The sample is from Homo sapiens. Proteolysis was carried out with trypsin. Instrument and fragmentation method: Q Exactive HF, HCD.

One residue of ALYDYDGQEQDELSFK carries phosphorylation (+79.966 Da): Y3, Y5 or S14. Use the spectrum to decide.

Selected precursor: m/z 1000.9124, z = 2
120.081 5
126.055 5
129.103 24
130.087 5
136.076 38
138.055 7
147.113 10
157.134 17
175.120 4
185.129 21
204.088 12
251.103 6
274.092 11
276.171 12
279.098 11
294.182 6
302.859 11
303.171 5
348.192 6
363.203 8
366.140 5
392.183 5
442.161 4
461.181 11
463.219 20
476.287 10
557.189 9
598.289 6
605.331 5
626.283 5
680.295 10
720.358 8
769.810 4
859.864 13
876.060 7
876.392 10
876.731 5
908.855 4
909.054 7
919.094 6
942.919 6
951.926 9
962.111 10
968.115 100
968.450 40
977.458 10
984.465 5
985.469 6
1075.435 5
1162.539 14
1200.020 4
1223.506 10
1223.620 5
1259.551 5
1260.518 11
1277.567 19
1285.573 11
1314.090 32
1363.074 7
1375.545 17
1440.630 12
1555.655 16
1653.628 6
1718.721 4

The residue carrying it is S14: ALYDYDGQEQDELS[+79.9663]FK. Supporting ion data: y(3) at 461.181, y(10) at 1260.518 and y(11) at 1375.545. Fit: S14, not Y5. Compatible with b(4) at 463.219, y(10) at 1260.518 and y(11) at 1375.545: S14. Not compatible: Y3.

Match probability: 99%
Labelled peaks: y(1) = 147.113; y(2) = 294.182; y(3) = 461.181; y(8) = 1075.435; y(10) = 1260.518; y(11) = 1375.545; y(12)++ = 769.810; y(13) = 1653.628; y(14)++ = 908.855; b(2) = 185.129; b(3) = 348.192; b(4) = 463.219; b(5) = 626.283; y(1)-H2O = 129.103; y(1)-NH3 = 130.087; y(2)-H2O = 276.171; y(3)-H3PO4 = 363.203; y(4)-H3PO4 = 476.287; y(5)-H3PO4 = 605.331; y(6)-H3PO4 = 720.358; y(8)-H3PO4 = 977.458; y(10)-H3PO4 = 1162.539; y(11)-H3PO4 = 1277.567; y(12)-H3PO4 = 1440.630; y(13)-H3PO4 = 1555.655; y(14)-H3PO4 = 1718.721; y(14)-H3PO4++ = 859.864; a(2) = 157.134; a(5) = 598.289; parent-H3PO4++ = 951.926; internal YD-CO = 251.103; internal YD = 279.098; internal LYD = 392.183; internal YDY = 442.161; internal YDYD = 557.189; immonium F = 120.081; immonium Y = 136.076